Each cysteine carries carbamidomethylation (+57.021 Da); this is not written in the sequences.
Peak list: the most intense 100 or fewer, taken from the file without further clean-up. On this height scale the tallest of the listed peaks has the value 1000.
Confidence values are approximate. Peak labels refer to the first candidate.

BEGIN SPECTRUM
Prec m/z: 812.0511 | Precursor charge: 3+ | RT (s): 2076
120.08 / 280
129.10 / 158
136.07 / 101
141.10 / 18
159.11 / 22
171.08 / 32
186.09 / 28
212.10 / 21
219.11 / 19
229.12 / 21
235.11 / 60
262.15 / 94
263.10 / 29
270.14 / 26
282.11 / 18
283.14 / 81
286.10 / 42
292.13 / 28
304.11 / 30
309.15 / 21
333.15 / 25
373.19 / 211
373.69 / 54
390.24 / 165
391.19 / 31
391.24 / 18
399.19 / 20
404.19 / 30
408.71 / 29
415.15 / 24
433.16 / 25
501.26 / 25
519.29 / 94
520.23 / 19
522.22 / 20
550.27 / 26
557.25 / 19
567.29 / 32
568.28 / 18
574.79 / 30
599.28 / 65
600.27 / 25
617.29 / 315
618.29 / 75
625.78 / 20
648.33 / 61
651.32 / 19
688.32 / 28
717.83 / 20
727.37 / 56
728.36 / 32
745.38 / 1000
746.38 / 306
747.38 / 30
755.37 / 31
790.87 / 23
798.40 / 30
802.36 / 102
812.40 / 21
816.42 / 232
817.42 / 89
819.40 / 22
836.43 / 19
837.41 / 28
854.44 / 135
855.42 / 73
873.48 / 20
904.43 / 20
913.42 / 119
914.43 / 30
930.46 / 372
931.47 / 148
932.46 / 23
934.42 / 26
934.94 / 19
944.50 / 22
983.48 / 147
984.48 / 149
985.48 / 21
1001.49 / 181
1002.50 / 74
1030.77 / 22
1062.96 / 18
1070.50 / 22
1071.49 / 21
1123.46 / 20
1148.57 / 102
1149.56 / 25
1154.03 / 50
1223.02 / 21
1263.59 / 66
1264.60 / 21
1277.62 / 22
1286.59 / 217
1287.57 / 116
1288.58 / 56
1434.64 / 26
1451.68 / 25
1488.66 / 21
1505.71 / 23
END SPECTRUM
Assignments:
imm. F 120.08
y1-H2O 129.10
imm. Y 136.07
int. AN 186.09
int. FA 219.11
int. VE 229.12
int. DF-CO 235.11
int. DF 263.10
int. STD-H2O 286.10
int. YQ 292.13
int. STD 304.11
int. FAN 333.15
y6++ 373.19
y6++ iso1 373.69
y3 390.24
y3 iso1 391.24
int. FANA 404.19
y7++ 408.71
int. ESTD 433.16
y9++ 501.26
y4 519.29
b4-NH3 550.27
b4 567.29
y10++ 574.79
int. PEESR 599.28
y5 648.33
b5-NH3 651.32
y13-NH3++ 717.83
y6-H2O 727.37
y6 745.38
y6 iso1 746.38
y6 iso2 747.38
b6 755.37
y14++ 790.87
y7-H2O 798.40
y7 816.42
y7 iso1 817.42
b7-H2O 836.43
b7-NH3 837.41
b7 854.44
y8-NH3 913.42
y8-NH3 iso1 914.43
y8 930.46
y8 iso1 931.47
y8 iso2 932.46
y17++ 934.42
b8 983.48
y9-NH3 984.48
y9 1001.49
y9 iso1 1002.50
b9 1070.50
y19-NH3++ 1071.49
y10 1148.57
y11 1263.59
y11 iso1 1264.60
b11 1286.59
y13-NH3 1434.64
y13 1451.68
Peptide call: KFYQTSVESTDFANAPEESRK (prob. 99%)
PTMs: none | Calculated mass: 2433.1448 Da | Protein match: Serpin B4 (SERPINB4, P48594) | Measured neutral mass: 2433.131 Da | Order not fixed by the main ion series: K1-Q4, T5-S6, S19-K21

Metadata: Organism: Homo sapiens. Protein cleavage by trypsin. The fragmentation method was HCD.